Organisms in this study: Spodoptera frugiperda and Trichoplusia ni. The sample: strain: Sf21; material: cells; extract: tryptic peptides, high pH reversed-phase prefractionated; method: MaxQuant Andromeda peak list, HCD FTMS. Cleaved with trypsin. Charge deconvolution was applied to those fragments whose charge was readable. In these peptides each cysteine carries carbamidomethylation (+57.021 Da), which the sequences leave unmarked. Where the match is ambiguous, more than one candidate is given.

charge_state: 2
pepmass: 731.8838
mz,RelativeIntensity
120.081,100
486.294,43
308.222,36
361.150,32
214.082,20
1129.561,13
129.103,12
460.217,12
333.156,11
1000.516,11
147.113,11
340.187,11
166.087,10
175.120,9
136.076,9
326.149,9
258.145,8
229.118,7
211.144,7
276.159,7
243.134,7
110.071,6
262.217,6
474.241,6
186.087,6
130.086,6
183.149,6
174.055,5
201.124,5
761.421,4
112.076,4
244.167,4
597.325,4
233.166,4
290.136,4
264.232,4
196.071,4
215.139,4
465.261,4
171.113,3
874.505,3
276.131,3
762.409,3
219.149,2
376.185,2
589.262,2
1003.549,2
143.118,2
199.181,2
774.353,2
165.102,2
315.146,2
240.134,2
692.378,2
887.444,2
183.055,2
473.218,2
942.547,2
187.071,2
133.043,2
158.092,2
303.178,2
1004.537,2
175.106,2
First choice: [Formyl]-NAFVEIFQPLEK (90%)
Formula: C69H103N15O20 | Theoretical neutral mass: 1461.7504 Da | Error: +1.8 ppm | Matched intensity: 64% | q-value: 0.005 | Residues whose order the peaks leave open: N1-A2, F7-Q8, P9-L10
Ion assignments: 120.081: F immonium; 486.294: y4; 361.150: b3; 214.082: b2; 129.103: y1-H2O; 460.217: b4; 333.156: a3; 147.113: y1; 340.187: internal PLE; 258.145: y2-H2O; 229.118: internal VE; 211.144: internal PL; 276.159: y2; 243.134: internal EI; 186.087: a2; 130.086: y1-NH3; 183.149: internal PL-CO; 201.124: internal VE-CO; 761.421: y6; 597.325: y5-NH3; 196.071: b2-H2O; 215.139: internal EI-CO; 874.505: y7; 376.185: internal FVE; 589.262: b5; 1003.549: y8